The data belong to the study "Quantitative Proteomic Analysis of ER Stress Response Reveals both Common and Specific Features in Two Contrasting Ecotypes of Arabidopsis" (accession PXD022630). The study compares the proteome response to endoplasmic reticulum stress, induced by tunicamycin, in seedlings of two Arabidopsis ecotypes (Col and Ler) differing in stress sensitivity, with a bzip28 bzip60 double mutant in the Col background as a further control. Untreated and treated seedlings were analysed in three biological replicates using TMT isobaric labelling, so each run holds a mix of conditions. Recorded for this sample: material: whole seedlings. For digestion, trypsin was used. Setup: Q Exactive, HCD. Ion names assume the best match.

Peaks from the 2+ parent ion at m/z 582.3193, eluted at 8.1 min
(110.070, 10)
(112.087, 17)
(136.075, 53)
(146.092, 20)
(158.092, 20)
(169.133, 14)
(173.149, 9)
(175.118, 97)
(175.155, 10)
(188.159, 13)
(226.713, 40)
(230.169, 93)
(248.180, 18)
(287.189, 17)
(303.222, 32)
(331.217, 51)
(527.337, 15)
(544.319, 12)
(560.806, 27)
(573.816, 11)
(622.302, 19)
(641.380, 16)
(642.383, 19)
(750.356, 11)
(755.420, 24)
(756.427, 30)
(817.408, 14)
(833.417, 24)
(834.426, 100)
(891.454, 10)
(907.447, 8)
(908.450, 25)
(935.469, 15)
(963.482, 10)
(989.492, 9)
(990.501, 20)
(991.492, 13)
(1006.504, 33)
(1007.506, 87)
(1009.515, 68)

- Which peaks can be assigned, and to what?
  175.118 -> y1 +R | 833.417 -> y7 | 331.217 -> b1 +(tmt)-T | 527.337 -> b3 +PV | 641.380 -> b4 +N | 755.420 -> b5 +N | 158.092 -> y1-NH3 | 303.222 -> a1 | 112.087 -> immonium R-NH3 | 136.075 -> immonium Y | 230.169 -> whole tag

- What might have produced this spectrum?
  (tmt)-TPVNNYAR (confident)
Probable co-eluting peptide: (tmt)-YNDQQLR (2+), giving 544.319 -> y4 | 622.302 -> b3 | 750.356 -> b4 | 991.492 -> b6